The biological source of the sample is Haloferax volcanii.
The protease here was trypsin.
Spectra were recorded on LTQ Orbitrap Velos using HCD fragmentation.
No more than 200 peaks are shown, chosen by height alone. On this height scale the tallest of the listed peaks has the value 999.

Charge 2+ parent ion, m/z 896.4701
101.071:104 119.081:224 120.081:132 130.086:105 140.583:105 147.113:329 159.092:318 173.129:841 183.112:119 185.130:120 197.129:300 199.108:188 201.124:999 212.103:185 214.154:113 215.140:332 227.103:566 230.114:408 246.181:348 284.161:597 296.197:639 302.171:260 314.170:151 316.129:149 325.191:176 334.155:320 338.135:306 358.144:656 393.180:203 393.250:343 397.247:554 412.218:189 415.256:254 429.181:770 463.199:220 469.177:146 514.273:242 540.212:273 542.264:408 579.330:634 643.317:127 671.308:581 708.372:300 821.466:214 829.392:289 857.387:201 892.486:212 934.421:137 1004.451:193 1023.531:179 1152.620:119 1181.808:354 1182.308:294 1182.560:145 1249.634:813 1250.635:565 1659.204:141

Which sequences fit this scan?
#1 LSLTQPEMALEWFVK, 0.99

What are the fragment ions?
imm Q	101.071
imm F	120.081
y1-NH3	130.086
y1	147.113
imm W	159.092
a2	173.129
b2-H2O	183.112
AL internal	185.130
LT-H2O internal	197.129
PE-CO internal	199.108
b2	201.124
TQ-H2O internal	212.103
LT internal	215.140
PE internal	227.103
TQ internal	230.114
y2	246.181
SLT-H2O internal	284.161
b3-H2O	296.197
SLT internal	302.171
ALE internal	314.170
EW internal	316.129
WF internal	334.155
PEM internal	358.144
y3	393.250
b4-H2O	397.247
b4	415.256
PEMA internal	429.181
EWF internal	463.199
PEMAL internal	542.264
y4	579.330
PEMALE internal	671.308
y5	708.372
y7	892.486
y8	1023.531
y10	1249.634
y10 13C	1250.635